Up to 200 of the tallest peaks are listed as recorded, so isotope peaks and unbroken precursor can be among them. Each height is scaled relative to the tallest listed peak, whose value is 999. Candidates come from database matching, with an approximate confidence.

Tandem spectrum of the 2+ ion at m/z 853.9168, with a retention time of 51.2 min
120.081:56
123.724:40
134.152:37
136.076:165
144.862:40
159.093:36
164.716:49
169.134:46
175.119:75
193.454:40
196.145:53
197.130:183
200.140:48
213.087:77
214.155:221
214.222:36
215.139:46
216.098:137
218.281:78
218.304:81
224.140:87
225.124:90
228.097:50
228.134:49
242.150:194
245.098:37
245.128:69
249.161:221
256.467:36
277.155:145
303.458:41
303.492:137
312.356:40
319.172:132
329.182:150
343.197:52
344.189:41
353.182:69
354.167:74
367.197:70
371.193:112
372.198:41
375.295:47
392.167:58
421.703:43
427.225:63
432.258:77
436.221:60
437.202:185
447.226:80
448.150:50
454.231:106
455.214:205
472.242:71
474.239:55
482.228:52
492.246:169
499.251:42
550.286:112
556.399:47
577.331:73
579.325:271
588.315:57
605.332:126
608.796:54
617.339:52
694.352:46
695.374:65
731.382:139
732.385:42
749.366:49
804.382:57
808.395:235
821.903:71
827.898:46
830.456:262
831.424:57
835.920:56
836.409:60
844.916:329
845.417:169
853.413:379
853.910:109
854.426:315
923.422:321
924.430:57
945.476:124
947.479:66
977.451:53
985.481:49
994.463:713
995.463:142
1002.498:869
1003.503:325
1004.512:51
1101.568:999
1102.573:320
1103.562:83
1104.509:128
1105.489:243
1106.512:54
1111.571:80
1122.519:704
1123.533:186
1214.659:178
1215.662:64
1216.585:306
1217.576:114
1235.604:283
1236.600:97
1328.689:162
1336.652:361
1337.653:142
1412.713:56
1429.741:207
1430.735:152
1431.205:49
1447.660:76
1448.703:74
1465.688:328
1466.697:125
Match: QLETLQADNDFLSGR
How sure: 90%
PTMs: none | Molecular formula: C72H115N21O27 | Error: -4.7 ppm | Bond coverage: 12 of 14 | From protein: LD23155p (Rbpn-5, Q9W2M0) | Residues: 364-378 | Precursor neutral mass: 1705.819 Da | Order not fixed by the main ion series: Q1-L2, S13-G14
Fragment ions: {"120.081": "imm. F", "175.119": "y1", "197.130": "internal-TL-18", "214.155": "a2", "215.139": "internal-TL", "224.140": "b2-18", "225.124": "b2-17", "242.150": "b2", "319.172": "y3", "343.197": "a3", "353.182": "b3-18", "354.167": "b3-17", "371.193": "b3", "372.198": "b3 13C", "432.258": "y4", "454.231": "b4-18", "455.214": "b4-17", "472.242": "b4", "579.325": "y5", "694.352": "y6", "695.374": "b6-18", "808.395": "y7", "844.916": "p-18(2+)", "845.417": "p-18(2+) 13C", "923.422": "y8", "924.430": "y8 13C", "994.463": "y9", "995.463": "y9 13C", "1104.509": "y10-18", "1105.489": "y10-17", "1122.519": "y10", "1235.604": "y11", "1236.600": "y11 13C", "1336.652": "y12", "1337.653": "y12 13C", "1465.688": "y13", "1466.697": "y13 13C"}

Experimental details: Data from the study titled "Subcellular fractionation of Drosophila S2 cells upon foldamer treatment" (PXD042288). The biological material was derived from Drosophila melanogaster. Cells were separated with a subcellular protein fractionation kit with an adapted MNase step, then digested by iST with SP3. Peptides were run on nanoLC C18 with a 50-min gradient and DDA on a Q Exactive HF or Orbitrap Exploris 480. Experimental condition: material: cultured cells; medium: Schneider's Drosophila medium; time: 48 h. The protein sample was treated with trypsin for digestion. Recorded with HCD fragmentation (instrument: Q Exactive HF).